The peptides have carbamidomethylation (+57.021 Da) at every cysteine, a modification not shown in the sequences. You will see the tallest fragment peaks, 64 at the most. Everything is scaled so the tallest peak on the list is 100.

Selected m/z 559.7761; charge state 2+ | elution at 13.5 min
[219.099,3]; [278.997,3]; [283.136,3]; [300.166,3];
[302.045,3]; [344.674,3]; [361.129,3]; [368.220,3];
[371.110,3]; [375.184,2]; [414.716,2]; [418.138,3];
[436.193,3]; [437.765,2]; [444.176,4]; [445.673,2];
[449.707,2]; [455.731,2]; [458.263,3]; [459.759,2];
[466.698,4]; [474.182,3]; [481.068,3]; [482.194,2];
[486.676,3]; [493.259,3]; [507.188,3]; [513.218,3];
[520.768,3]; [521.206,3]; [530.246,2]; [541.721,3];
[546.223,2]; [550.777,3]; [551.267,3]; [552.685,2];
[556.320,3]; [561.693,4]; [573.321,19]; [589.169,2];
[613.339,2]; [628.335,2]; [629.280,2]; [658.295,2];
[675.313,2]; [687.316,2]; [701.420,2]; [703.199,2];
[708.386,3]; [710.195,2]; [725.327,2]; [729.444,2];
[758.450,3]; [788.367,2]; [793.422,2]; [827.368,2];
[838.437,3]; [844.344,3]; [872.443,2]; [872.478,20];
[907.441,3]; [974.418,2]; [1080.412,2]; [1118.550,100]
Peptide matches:
1) DMNGKPVTEK, 65%
Precursor neutral mass: 1117.538 Da
What each peak is: {"int. NGK": 300.166, "b(4)": 418.138, "y(4)-H2O": 458.263, "y(9)-H2O²⁺": 493.259, "prec-H2O²⁺": 550.777, "prec-NH3²⁺": 551.267, "y(5)": 573.321, "y(6)": 701.420, "b(7)-NH3": 725.327, "y(7)": 758.450, "y(8)": 872.478, "prec": 1118.550}

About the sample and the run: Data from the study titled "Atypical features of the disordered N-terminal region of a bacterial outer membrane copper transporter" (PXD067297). The specimen is from Caulobacter vibrioides NA1000. Recorded for this sample: strain: NA1000; medium: PYE. Digestion enzyme: trypsin. The instrument was timsTOF Pro.